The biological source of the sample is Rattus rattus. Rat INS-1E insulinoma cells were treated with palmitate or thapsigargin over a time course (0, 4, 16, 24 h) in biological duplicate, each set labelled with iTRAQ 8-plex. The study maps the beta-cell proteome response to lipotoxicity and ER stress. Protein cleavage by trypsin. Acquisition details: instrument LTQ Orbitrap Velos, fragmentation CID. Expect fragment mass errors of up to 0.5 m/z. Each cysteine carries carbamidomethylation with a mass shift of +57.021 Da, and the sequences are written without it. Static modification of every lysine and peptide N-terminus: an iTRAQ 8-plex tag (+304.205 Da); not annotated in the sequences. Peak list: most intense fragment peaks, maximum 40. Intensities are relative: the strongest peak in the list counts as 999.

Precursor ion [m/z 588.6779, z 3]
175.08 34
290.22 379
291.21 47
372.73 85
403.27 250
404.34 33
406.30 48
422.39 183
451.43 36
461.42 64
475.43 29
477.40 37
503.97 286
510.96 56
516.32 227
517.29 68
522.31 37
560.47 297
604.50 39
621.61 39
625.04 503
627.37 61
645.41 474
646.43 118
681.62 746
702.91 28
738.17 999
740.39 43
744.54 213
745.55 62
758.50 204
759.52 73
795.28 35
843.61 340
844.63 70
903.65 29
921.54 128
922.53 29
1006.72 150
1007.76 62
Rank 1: TAPAVVYIEILDR
Estimated probability: 99%
Modified residues: only the fixed ones | Molecular formula: C74[13C]7H134N19[15N]O23 | Matched intensity: 92% | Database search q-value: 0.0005 | Precursor neutral mass: 1763.012 Da | Stretches of unproven order: P3-V5, I8-E9
Peak annotations:
y1: 175.08
y2: 290.22
b5²⁺: 372.73
y3: 403.27
y3 M+1: 404.34
b1: 406.30
b6²⁺: 422.39
y7²⁺: 461.42
b2: 477.40
b7²⁺: 503.97
y8²⁺: 510.96
y4: 516.32
y4 M+1: 517.29
y9²⁺ or b8²⁺: 560.47
b9²⁺: 625.04
y5 or b4: 645.41
b10²⁺: 681.62
b11²⁺: 738.17
b5: 744.54
b5 M+1: 745.55
y6: 758.50
y6 M+1: 759.52
b6: 843.61
b6 M+1: 844.63
y7: 921.54
y7 M+1: 922.53
b7: 1006.72
b7 M+1: 1007.76